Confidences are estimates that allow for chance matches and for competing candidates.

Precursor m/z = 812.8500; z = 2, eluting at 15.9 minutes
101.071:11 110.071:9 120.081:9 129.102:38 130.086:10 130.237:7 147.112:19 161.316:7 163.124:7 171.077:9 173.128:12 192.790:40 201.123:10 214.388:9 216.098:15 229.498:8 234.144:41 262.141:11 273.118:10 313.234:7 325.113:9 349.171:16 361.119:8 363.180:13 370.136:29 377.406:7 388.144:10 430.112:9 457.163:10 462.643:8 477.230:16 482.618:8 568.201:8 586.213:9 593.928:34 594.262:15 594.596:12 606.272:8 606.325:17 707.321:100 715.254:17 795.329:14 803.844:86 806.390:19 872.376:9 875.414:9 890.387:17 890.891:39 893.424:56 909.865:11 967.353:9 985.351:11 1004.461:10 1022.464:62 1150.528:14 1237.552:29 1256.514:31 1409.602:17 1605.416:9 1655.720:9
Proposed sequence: QSGN(deam)SQESVTEQDSK
Reliability: very high, 99%
Elemental formula: C62H101N19O32 | Monoisotopic mass: 1623.6860 Da | Intensity explained: 61% | Measured neutral mass: 1623.685 Da | Order taken from the database: Q1-S2
Fragment matches:
147.112: y1
234.144: y2
349.171: y3
477.230: y4
606.272: y5
707.321: y6
806.390: y7
893.424: y8
1022.464: y9
1150.528: y10
1237.552: y11
1409.602: y13
216.098: b2
273.118: b3
388.144: b4
129.102: y1-H2O
130.086: y1-NH3
875.414: y8-H2O
1004.461: y9-H2O
370.136: b4-H2O
457.163: b5-H2O
586.213: b6-NH3
715.254: b7-NH3
101.071: a1
803.844: precursor-H2O²⁺
173.128: internal VT-CO
201.123: internal VT

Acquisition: Organism: Homo sapiens. These are HCD spectra.